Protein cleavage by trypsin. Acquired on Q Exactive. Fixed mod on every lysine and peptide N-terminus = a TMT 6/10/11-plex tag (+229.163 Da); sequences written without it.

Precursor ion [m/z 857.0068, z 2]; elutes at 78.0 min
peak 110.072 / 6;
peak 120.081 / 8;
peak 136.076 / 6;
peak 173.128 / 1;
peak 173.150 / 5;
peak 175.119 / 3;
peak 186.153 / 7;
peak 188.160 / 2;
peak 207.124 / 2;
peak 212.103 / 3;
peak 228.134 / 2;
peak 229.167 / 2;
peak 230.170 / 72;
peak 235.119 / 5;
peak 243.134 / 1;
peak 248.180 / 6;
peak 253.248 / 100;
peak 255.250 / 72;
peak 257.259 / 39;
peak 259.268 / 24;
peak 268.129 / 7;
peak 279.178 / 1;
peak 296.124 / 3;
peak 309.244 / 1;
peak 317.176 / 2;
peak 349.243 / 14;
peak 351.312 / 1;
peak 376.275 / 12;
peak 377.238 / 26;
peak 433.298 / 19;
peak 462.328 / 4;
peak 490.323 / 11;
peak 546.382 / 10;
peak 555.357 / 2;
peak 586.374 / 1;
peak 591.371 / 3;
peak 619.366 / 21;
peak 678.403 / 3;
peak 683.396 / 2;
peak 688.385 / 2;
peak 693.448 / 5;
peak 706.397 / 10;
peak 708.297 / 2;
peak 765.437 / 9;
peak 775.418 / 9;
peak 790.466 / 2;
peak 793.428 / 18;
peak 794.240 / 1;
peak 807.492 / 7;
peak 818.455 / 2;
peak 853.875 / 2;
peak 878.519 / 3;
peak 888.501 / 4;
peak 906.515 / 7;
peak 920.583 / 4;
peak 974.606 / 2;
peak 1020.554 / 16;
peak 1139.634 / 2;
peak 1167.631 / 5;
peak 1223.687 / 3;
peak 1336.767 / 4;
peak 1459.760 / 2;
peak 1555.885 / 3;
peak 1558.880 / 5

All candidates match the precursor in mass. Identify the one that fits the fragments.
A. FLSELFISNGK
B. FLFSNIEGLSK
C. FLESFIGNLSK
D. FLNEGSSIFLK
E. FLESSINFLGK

Candidate E. Number of matched b and y ions: 7 for A, 5 for B, 7 for C, 5 for D and 16 for E.

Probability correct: 0.99
Ion assignments:
120.081 → imm(F)
230.170 → whole tag
349.243 → a1+
376.275 → y1+
377.238 → b1+
433.298 → y2+
462.328 → a2+
490.323 → b2+
546.382 → y3+
591.371 → a3+
619.366 → b3+
678.403 → a4+
688.385 → b4-H2O+
693.448 → y4+
706.397 → b4+
765.437 → a5+
775.418 → b5-H2O+
790.466 → y5-NH3+
793.428 → b5+
807.492 → y5+
878.519 → a6+
888.501 → b6-H2O+
906.515 → b6+
920.583 → y6+
1020.554 → b7+
1139.634 → a8+
1167.631 → b8+
1223.687 → y9+
1336.767 → y10+